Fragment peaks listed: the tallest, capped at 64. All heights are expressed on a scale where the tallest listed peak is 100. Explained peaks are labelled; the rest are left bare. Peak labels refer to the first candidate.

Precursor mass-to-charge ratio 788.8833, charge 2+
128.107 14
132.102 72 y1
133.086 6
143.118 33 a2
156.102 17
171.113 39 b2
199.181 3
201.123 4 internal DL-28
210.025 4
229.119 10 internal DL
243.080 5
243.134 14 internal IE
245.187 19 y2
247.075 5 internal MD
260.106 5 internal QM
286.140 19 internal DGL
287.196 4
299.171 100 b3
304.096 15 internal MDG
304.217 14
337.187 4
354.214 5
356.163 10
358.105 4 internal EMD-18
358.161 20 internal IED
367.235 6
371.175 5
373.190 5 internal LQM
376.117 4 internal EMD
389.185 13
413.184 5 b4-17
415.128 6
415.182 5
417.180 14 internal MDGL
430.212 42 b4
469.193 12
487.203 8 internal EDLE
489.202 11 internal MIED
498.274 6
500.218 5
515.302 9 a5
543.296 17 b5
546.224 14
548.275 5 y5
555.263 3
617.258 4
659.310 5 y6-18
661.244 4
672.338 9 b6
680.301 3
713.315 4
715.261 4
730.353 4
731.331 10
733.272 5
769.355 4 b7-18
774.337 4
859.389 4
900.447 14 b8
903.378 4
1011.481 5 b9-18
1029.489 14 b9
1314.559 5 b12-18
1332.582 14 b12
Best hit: GLQMIEDLEMDGLI (very high)
Modified residues: none
Chemical formula: C67H113N15O24S2
Monoisotopic mass: 1575.7524 Da
Share of listed intensity explained: 72%
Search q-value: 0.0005
Source protein: Slr1098 protein (slr1098, P72742)
Residues: 239-252
Neutral mass: 1575.752 Da
Order not fixed by the main ion series: G1-L2, D7-L8, M10-G12

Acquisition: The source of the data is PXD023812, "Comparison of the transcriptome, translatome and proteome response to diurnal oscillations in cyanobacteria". The sample is from Synechocystis sp. PCC 6803 substr. GT-I. Conditions of this sample: strain: PCC 6803 substrain GT-I; material: cells; medium: BG-11; setting: turbidostat photobioreactor, artificial day-night light regime, 7% CO2. The proteins underwent trypsin digestion. MS2 spectra: HCD, acquired on Q Exactive HF.